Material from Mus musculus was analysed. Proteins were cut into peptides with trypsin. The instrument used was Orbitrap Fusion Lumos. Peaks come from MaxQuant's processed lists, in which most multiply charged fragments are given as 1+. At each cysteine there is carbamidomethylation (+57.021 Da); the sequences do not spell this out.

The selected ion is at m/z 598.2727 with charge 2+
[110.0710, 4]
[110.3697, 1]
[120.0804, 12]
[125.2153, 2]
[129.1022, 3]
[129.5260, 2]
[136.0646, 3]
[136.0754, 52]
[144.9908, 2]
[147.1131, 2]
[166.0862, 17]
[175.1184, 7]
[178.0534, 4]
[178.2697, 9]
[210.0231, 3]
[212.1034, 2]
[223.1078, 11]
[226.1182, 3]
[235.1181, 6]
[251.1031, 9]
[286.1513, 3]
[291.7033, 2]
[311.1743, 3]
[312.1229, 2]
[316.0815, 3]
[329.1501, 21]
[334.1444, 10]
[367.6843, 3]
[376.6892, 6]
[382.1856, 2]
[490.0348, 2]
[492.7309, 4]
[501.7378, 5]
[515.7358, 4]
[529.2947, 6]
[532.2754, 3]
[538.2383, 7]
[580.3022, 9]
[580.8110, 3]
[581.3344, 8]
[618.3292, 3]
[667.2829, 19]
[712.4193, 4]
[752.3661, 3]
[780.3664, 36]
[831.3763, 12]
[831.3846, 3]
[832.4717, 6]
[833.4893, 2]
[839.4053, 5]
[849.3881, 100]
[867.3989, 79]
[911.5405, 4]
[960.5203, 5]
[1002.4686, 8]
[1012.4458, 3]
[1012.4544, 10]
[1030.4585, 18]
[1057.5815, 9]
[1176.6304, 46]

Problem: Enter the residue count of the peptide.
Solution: Number of residues: 9.

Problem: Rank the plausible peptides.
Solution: ERHDELSYF
Estimated confidence: very high, 99%

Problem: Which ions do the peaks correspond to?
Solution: 166.0862 y1 +F; 329.1501 y2 +Y; 286.1513 b2 +ER; 538.2383 b4 +HD; 667.2829 b5 +E; 334.1444 b5++; 780.3664 b6 +L; 867.3989 b7 +S; 1030.4585 b8 +Y; 515.7358 b8++; 849.3881 b7-H2O; 1012.4458 b8-H2O; 752.3661 a6; 839.4053 a7; 1002.4686 a8; 223.1078 internal-SY-CO; 251.1031 internal-SY; 110.0710 Imm-H; 120.0804 Imm-F; 136.0754 Imm-Y